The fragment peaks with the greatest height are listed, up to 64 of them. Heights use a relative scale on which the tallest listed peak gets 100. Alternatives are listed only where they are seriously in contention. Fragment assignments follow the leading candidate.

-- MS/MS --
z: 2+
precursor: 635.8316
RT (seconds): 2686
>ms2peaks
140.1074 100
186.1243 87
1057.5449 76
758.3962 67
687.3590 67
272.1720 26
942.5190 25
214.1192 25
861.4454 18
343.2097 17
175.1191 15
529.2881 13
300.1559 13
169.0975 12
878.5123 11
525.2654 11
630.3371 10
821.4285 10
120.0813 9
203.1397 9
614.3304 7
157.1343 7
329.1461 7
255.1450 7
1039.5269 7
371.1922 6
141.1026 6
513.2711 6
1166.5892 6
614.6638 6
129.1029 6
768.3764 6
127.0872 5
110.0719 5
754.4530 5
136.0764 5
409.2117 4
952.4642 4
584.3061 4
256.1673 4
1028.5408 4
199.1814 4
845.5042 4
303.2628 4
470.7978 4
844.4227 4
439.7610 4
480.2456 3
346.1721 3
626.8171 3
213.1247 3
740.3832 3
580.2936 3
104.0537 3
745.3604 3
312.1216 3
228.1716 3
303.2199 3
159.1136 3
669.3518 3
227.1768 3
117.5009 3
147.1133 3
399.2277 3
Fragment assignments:
a2: 186.1243
y9: 1057.5449
y7: 758.3962
y6: 687.3590
y2: 272.1720
y8: 942.5190
b2: 214.1192
y3: 343.2097
y1: 175.1191
y4: 529.2881
int(DK(prop)): 300.1559
int(AP): 169.0975
y5: 630.3371
b3: 329.1461
y2-NH3: 255.1450
y9-H2O: 1039.5269
y7-NH3(2+): 371.1922
int(AP-CO): 141.1026
b4: 513.2711
b5: 584.3061
int(K(prop)A): 256.1673
y7-H2O: 740.3832
b3-NH3: 312.1216
int(K(prop)A-CO): 228.1716
y6-H2O: 669.3518
int(VDK(prop)): 399.2277
Candidate: NVDK(prop)AGTWAPR
Assignment confidence: strong
Elemental formula: C56H87N17O17
Precursor mass error: +1.6 ppm
Share of listed intensity explained: 63%
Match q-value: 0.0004
Source protein: Alpha-1,6-mannosyl-glycoprotein 2-beta-N-acetylglucosaminyltransferase (MGAT2, Q10469)
Taxon: Homo sapiens
Observed mass: 1269.649 Da

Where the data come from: Organism: Homo sapiens. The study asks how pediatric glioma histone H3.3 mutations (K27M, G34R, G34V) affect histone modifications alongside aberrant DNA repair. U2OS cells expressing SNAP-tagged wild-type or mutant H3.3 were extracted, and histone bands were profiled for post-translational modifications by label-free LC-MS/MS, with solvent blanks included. Sample details: strain: U2OS; material: cells (histone gel bands from total extract). Proteins were proteolysed with trypsin. Recorded with HCD fragmentation (instrument: Q Exactive HF).